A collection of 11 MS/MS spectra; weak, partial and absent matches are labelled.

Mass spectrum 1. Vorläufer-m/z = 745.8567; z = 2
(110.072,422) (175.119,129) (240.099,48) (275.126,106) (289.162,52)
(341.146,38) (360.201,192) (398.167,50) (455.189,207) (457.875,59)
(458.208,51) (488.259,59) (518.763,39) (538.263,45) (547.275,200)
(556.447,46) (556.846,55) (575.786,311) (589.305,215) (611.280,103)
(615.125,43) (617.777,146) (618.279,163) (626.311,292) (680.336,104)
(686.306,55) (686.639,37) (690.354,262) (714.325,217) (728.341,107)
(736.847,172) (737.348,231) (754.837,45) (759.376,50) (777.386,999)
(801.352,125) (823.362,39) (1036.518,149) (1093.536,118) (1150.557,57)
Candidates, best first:
  (+42.01)-M(+15.99)HKMKSTTQANR (90%)
What each peak is:
(110.072,422)[immonium H] (175.119,129)[y1] (240.099,48)[unassigned] (275.126,106)[unassigned] (289.162,52)[y2]
(341.146,38)[unassigned] (360.201,192)[y3] (398.167,50)[unassigned] (455.189,207)[unassigned] (457.875,59)[unassigned]
(458.208,51)[unassigned] (488.259,59)[y4] (518.763,39)[y9++] (538.263,45)[unassigned] (547.275,200)[unassigned]
(556.447,46)[unassigned] (556.846,55)[unassigned] (575.786,311)[unassigned] (589.305,215)[y5] (611.280,103)[unassigned]
(615.125,43)[unassigned] (617.777,146)[unassigned] (618.279,163)[unassigned] (626.311,292)[unassigned] (680.336,104)[unassigned]
(686.306,55)[unassigned] (686.639,37)[unassigned] (690.354,262)[y6] (714.325,217)[unassigned] (728.341,107)[unassigned]
(736.847,172)[unassigned] (737.348,231)[parent-NH3++] (754.837,45)[unassigned] (759.376,50)[y7-H2O] (777.386,999)[y7]
(801.352,125)[unassigned] (823.362,39)[unassigned] (1036.518,149)[y9] (1093.536,118)[unassigned] (1150.557,57)[unassigned]

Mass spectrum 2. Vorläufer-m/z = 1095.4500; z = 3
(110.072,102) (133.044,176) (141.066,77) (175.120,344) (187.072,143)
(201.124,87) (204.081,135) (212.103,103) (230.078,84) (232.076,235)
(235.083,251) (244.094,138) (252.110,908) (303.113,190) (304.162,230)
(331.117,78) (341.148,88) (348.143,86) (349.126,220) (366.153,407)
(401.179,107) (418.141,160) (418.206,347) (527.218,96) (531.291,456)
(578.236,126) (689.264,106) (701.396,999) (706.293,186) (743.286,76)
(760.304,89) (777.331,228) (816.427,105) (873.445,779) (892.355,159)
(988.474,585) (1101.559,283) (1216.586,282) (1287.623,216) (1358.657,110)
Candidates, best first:
  NHNPDQADTDNN(+0.98)GEGDAC(+57.02)AADIDGDGILNER (75%)
  NHNPDQADTDN(+0.98)NGEGDAC(+57.02)AADIDGDGILNER (15%)
  NHNPDQADTDNNGEGDAC(+57.02)AADIDGDGILNER as its M+1 isotope (10%)
What each peak is, assuming the first:
(110.072,102)[immonium H] (133.044,176)[immonium C(cam)] (141.066,77)[unassigned] (175.120,344)[y1] (187.072,143)[internal-AD]
(201.124,87)[unassigned] (204.081,135)[internal-AC(+57.02)-CO] (212.103,103)[internal-NP] (230.078,84)[internal-DN] (232.076,235)[internal-AC(+57.02)]
(235.083,251)[b2-NH3] (244.094,138)[internal-DQ] (252.110,908)[b2] (303.113,190)[internal-AC(+57.02)A] (304.162,230)[y2]
(331.117,78)[unassigned] (341.148,88)[internal-PDQ] (348.143,86)[b3-H2O] (349.126,220)[b3-NH3] (366.153,407)[b3]
(401.179,107)[y3-NH3] (418.141,160)[internal-DAC(+57.02)A] (418.206,347)[y3] (527.218,96)[unassigned] (531.291,456)[y4]
(578.236,126)[b5] (689.264,106)[b6-NH3] (701.396,999)[y6] (706.293,186)[b6] (743.286,76)[unassigned]
(760.304,89)[b7-NH3] (777.331,228)[b7] (816.427,105)[y7] (873.445,779)[y8] (892.355,159)[b8]
(988.474,585)[y9] (1101.559,283)[y10] (1216.586,282)[y11] (1287.623,216)[y12] (1358.657,110)[y13]

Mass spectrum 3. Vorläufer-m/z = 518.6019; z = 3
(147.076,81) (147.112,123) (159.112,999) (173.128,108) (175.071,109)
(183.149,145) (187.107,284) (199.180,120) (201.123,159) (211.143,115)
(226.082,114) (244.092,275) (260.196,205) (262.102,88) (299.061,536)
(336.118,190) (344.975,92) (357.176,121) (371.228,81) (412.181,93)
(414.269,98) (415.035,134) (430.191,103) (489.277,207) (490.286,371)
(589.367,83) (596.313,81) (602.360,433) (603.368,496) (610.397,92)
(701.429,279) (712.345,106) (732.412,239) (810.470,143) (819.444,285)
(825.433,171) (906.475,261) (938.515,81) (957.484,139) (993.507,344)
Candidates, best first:
  SVSSSLSSSELTELK (99%)
What each peak is:
(147.076,81)[internal-SS-CO] (147.112,123)[y1] (159.112,999)[a2] (173.128,108)[internal-SL-CO] (175.071,109)[internal-SS]
(183.149,145)[unassigned] (187.107,284)[b2] (199.180,120)[unassigned] (201.123,159)[internal-SL] (211.143,115)[unassigned]
(226.082,114)[unassigned] (244.092,275)[internal-SSS-H2O] (260.196,205)[y2] (262.102,88)[internal-SSS] (299.061,536)[unassigned]
(336.118,190)[unassigned] (344.975,92)[unassigned] (357.176,121)[unassigned] (371.228,81)[y3-H2O] (412.181,93)[unassigned]
(414.269,98)[unassigned] (415.035,134)[unassigned] (430.191,103)[b5-H2O] (489.277,207)[unassigned] (490.286,371)[y4]
(589.367,83)[unassigned] (596.313,81)[unassigned] (602.360,433)[unassigned] (603.368,496)[y5] (610.397,92)[unassigned]
(701.429,279)[unassigned] (712.345,106)[unassigned] (732.412,239)[y6] (810.470,143)[unassigned] (819.444,285)[y7]
(825.433,171)[unassigned] (906.475,261)[y8] (938.515,81)[unassigned] (957.484,139)[unassigned] (993.507,344)[y9]

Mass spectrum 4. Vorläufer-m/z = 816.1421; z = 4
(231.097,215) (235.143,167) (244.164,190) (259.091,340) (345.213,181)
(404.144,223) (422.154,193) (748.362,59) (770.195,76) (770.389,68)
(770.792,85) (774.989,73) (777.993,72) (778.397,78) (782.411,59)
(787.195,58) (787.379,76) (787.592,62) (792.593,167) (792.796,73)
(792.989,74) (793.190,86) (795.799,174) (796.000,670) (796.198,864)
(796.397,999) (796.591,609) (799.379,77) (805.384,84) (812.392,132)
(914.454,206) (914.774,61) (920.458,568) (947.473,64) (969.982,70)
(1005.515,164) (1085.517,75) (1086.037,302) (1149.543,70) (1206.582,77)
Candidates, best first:
  EEYVGLSANQC(+57.02)AVPAKDRVDC(+57.02)GYPHVTPK as its M+1 isotope (90%)
What each peak is:
(231.097,215)[a2] (235.143,167)[unassigned] (244.164,190)[y2] (259.091,340)[b2] (345.213,181)[y3]
(404.144,223)[b3-H2O] (422.154,193)[b3] (748.362,59)[unassigned] (770.195,76)[unassigned] (770.389,68)[unassigned]
(770.792,85)[unassigned] (774.989,73)[unassigned] (777.993,72)[unassigned] (778.397,78)[unassigned] (782.411,59)[unassigned]
(787.195,58)[unassigned] (787.379,76)[unassigned] (787.592,62)[unassigned] (792.593,167)[unassigned] (792.796,73)[unassigned]
(792.989,74)[unassigned] (793.190,86)[unassigned] (795.799,174)[unassigned] (796.000,670)[unassigned] (796.198,864)[unassigned]
(796.397,999)[unassigned] (796.591,609)[unassigned] (799.379,77)[unassigned] (805.384,84)[unassigned] (812.392,132)[unassigned]
(914.454,206)[unassigned] (914.774,61)[unassigned] (920.458,568)[y16++] (947.473,64)[unassigned] (969.982,70)[y17++]
(1005.515,164)[y18++] (1085.517,75)[y19++] (1086.037,302)[unassigned] (1149.543,70)[y20++] (1206.582,77)[y21++]

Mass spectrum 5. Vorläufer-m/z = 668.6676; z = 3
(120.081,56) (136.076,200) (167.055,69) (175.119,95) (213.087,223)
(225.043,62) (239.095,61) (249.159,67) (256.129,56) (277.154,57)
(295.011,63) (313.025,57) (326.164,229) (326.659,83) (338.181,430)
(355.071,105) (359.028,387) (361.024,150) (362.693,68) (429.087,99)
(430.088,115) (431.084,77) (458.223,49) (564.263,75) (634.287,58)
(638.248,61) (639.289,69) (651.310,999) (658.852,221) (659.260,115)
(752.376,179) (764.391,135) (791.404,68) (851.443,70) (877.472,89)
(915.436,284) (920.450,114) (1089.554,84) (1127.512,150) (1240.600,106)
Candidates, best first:
  PTHVM(+15.99)GLYPDLLPTDYR (99%)
What each peak is:
(120.081,56)[unassigned] (136.076,200)[immonium Y] (167.055,69)[unassigned] (175.119,95)[y1] (213.087,223)[internal-PD]
(225.043,62)[unassigned] (239.095,61)[unassigned] (249.159,67)[internal-LY-CO] (256.129,56)[unassigned] (277.154,57)[internal-LY]
(295.011,63)[unassigned] (313.025,57)[unassigned] (326.164,229)[unassigned] (326.659,83)[unassigned] (338.181,430)[y2]
(355.071,105)[unassigned] (359.028,387)[unassigned] (361.024,150)[unassigned] (362.693,68)[unassigned] (429.087,99)[unassigned]
(430.088,115)[unassigned] (431.084,77)[unassigned] (458.223,49)[b8++] (564.263,75)[b10++] (634.287,58)[y5-NH3]
(638.248,61)[unassigned] (639.289,69)[b6] (651.310,999)[y5] (658.852,221)[unassigned] (659.260,115)[unassigned]
(752.376,179)[b7] (764.391,135)[y6] (791.404,68)[unassigned] (851.443,70)[b8-CH4SO] (877.472,89)[y7]
(915.436,284)[b8] (920.450,114)[unassigned] (1089.554,84)[y9] (1127.512,150)[b10] (1240.600,106)[b11]

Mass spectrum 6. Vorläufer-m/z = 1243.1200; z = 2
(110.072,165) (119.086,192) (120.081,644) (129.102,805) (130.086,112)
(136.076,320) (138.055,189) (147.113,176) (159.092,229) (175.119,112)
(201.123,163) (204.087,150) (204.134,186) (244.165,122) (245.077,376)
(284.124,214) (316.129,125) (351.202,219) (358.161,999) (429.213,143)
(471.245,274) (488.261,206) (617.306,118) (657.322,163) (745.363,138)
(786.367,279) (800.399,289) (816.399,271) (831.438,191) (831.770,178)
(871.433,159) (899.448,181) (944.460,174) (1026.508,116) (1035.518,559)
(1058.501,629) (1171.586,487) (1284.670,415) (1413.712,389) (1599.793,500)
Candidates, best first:
  (+42.01)-MGGKEDLIWELLNQAQEHFGK (95%)
What each peak is:
(110.072,165)[immonium H] (119.086,192)[unassigned] (120.081,644)[immonium F] (129.102,805)[y1-H2O] (130.086,112)[y1-NH3]
(136.076,320)[unassigned] (138.055,189)[unassigned] (147.113,176)[y1] (159.092,229)[immonium W] (175.119,112)[unassigned]
(201.123,163)[unassigned] (204.087,150)[unassigned] (204.134,186)[y2] (244.165,122)[unassigned] (245.077,376)[internal-ED]
(284.124,214)[unassigned] (316.129,125)[internal-WE] (351.202,219)[y3] (358.161,999)[internal-EDL] (429.213,143)[internal-IWE]
(471.245,274)[internal-EDLI] (488.261,206)[y4] (617.306,118)[y5] (657.322,163)[unassigned] (745.363,138)[y6]
(786.367,279)[unassigned] (800.399,289)[y13++] (816.399,271)[y7] (831.438,191)[unassigned] (831.770,178)[unassigned]
(871.433,159)[unassigned] (899.448,181)[unassigned] (944.460,174)[y8] (1026.508,116)[y17-H2O++] (1035.518,559)[y17++]
(1058.501,629)[y9] (1171.586,487)[y10] (1284.670,415)[y11] (1413.712,389)[y12] (1599.793,500)[y13]

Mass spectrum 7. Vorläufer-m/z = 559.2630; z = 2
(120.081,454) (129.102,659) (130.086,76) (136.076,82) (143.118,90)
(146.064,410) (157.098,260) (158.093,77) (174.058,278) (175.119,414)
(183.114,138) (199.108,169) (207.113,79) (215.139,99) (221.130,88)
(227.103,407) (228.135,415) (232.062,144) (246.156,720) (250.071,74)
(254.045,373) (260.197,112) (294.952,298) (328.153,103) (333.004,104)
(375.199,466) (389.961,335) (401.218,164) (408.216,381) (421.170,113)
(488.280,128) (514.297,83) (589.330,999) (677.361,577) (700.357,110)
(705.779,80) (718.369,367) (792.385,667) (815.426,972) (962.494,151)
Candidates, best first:
  (+42.01)-MEPETLEAR (99%)
What each peak is:
(120.081,454)[unassigned] (129.102,659)[unassigned] (130.086,76)[unassigned] (136.076,82)[unassigned] (143.118,90)[unassigned]
(146.064,410)[a1] (157.098,260)[unassigned] (158.093,77)[y1-NH3] (174.058,278)[b1] (175.119,414)[y1]
(183.114,138)[unassigned] (199.108,169)[internal-EP-CO] (207.113,79)[unassigned] (215.139,99)[internal-TL] (221.130,88)[unassigned]
(227.103,407)[internal-EP] (228.135,415)[unassigned] (232.062,144)[unassigned] (246.156,720)[y2] (250.071,74)[unassigned]
(254.045,373)[unassigned] (260.197,112)[unassigned] (294.952,298)[unassigned] (328.153,103)[internal-PET] (333.004,104)[unassigned]
(375.199,466)[y3] (389.961,335)[unassigned] (401.218,164)[unassigned] (408.216,381)[y7++] (421.170,113)[unassigned]
(488.280,128)[y4] (514.297,83)[unassigned] (589.330,999)[y5] (677.361,577)[unassigned] (700.357,110)[y6-H2O]
(705.779,80)[unassigned] (718.369,367)[y6] (792.385,667)[unassigned] (815.426,972)[y7] (962.494,151)[unassigned]

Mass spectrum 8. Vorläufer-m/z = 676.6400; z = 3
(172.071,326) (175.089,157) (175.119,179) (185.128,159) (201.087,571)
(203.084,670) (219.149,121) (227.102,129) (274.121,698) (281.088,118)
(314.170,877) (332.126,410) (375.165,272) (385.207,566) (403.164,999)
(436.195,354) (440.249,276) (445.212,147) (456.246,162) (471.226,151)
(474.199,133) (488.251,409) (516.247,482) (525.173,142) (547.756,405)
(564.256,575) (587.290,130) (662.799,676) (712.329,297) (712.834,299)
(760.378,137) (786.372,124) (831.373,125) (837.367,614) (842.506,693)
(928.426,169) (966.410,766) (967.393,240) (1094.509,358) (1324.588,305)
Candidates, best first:
  GNGNNFVTEKEC(+57.02)LQTC(+57.02)R as its M+1 isotope (90%)
What each peak is:
(172.071,326)[b2] (175.089,157)[unassigned] (175.119,179)[y1] (185.128,159)[unassigned] (201.087,571)[unassigned]
(203.084,670)[unassigned] (219.149,121)[unassigned] (227.102,129)[unassigned] (274.121,698)[y4-NH3++] (281.088,118)[unassigned]
(314.170,877)[unassigned] (332.126,410)[unassigned] (375.165,272)[unassigned] (385.207,566)[unassigned] (403.164,999)[internal-EC(+57.02)L]
(436.195,354)[y3] (440.249,276)[unassigned] (445.212,147)[unassigned] (456.246,162)[unassigned] (471.226,151)[unassigned]
(474.199,133)[unassigned] (488.251,409)[unassigned] (516.247,482)[unassigned] (525.173,142)[unassigned] (547.756,405)[y8++]
(564.256,575)[y4] (587.290,130)[unassigned] (662.799,676)[y10++] (712.329,297)[y11++] (712.834,299)[y11++ isotope]
(760.378,137)[unassigned] (786.372,124)[unassigned] (831.373,125)[unassigned] (837.367,614)[y6] (842.506,693)[unassigned]
(928.426,169)[y15++] (966.410,766)[y7] (967.393,240)[unassigned] (1094.509,358)[y8] (1324.588,305)[y10]

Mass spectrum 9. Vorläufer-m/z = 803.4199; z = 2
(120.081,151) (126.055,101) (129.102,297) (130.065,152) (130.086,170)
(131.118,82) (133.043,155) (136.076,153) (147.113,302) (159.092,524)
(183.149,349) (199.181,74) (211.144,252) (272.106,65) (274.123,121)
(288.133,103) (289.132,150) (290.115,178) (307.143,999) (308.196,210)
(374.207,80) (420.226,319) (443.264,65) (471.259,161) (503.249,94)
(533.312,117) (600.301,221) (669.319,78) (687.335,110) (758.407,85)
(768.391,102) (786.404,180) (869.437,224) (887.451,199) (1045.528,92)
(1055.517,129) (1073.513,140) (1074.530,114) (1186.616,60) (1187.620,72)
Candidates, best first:
  PPLYESVTWIIC(+57.02)K (99%)
What each peak is:
(120.081,151)[unassigned] (126.055,101)[unassigned] (129.102,297)[y1-H2O] (130.065,152)[unassigned] (130.086,170)[y1-NH3]
(131.118,82)[unassigned] (133.043,155)[immonium C(cam)] (136.076,153)[immonium Y] (147.113,302)[y1] (159.092,524)[immonium W]
(183.149,349)[internal-PL-CO] (199.181,74)[unassigned] (211.144,252)[internal-PL] (272.106,65)[unassigned] (274.123,121)[internal-IC(+57.02)]
(288.133,103)[internal-TW] (289.132,150)[y2-H2O] (290.115,178)[y2-NH3] (307.143,999)[y2] (308.196,210)[b3]
(374.207,80)[internal-PLY] (420.226,319)[y3] (443.264,65)[a4] (471.259,161)[b4] (503.249,94)[internal-PLYE]
(533.312,117)[y4] (600.301,221)[b5] (669.319,78)[b6-H2O] (687.335,110)[b6] (758.407,85)[a7]
(768.391,102)[b7-H2O] (786.404,180)[b7] (869.437,224)[b8-H2O] (887.451,199)[b8] (1045.528,92)[unassigned]
(1055.517,129)[b9-H2O] (1073.513,140)[unassigned] (1074.530,114)[unassigned] (1186.616,60)[b10] (1187.620,72)[b10 isotope]

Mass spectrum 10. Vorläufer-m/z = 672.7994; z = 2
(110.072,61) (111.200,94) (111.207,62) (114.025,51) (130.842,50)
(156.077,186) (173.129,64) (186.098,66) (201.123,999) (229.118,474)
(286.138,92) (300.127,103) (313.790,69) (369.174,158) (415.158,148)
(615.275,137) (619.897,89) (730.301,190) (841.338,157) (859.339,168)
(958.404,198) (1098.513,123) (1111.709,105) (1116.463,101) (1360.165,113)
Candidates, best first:
  DLGTVEDSIDSGH (99%)
What each peak is:
(110.072,61)[immonium H] (111.200,94)[unassigned] (111.207,62)[unassigned] (114.025,51)[unassigned] (130.842,50)[unassigned]
(156.077,186)[y1] (173.129,64)[unassigned] (186.098,66)[unassigned] (201.123,999)[a2] (229.118,474)[b2]
(286.138,92)[b3] (300.127,103)[y3] (313.790,69)[unassigned] (369.174,158)[b4-H2O] (415.158,148)[y4]
(615.275,137)[y6] (619.897,89)[unassigned] (730.301,190)[y7] (841.338,157)[y8-H2O] (859.339,168)[y8]
(958.404,198)[y9] (1098.513,123)[unassigned] (1111.709,105)[unassigned] (1116.463,101)[y11] (1360.165,113)[unassigned]

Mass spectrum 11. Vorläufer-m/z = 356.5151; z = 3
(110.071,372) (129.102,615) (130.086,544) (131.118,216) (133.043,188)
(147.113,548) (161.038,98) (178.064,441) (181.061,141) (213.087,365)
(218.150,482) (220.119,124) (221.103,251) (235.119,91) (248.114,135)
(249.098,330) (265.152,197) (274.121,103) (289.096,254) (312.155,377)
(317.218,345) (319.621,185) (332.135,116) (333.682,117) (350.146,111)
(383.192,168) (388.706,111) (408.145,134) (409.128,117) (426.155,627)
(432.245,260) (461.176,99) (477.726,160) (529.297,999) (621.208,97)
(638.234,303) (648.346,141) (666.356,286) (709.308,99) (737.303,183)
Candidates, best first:
  LC(+57.02)QHPDVAK (99%)
What each peak is:
(110.071,372)[immonium H] (129.102,615)[y1-H2O] (130.086,544)[y1-NH3] (131.118,216)[unassigned] (133.043,188)[immonium C(cam)]
(147.113,548)[y1] (161.038,98)[unassigned] (178.064,441)[unassigned] (181.061,141)[unassigned] (213.087,365)[internal-PD]
(218.150,482)[y2] (220.119,124)[unassigned] (221.103,251)[unassigned] (235.119,91)[internal-HP] (248.114,135)[unassigned]
(249.098,330)[unassigned] (265.152,197)[y5++] (274.121,103)[b2] (289.096,254)[internal-C(+57.02)Q] (312.155,377)[internal-PDV]
(317.218,345)[y3] (319.621,185)[unassigned] (332.135,116)[unassigned] (333.682,117)[y6++] (350.146,111)[internal-HPD]
(383.192,168)[internal-PDVA] (388.706,111)[y7-H2O++] (408.145,134)[unassigned] (409.128,117)[unassigned] (426.155,627)[internal-C(+57.02)QH]
(432.245,260)[y4] (461.176,99)[unassigned] (477.726,160)[y8++] (529.297,999)[y5] (621.208,97)[unassigned]
(638.234,303)[unassigned] (648.346,141)[y6-H2O] (666.356,286)[y6] (709.308,99)[unassigned] (737.303,183)[unassigned]

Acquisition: The sample originates from Homo sapiens. Peptide fragmentation: HCD.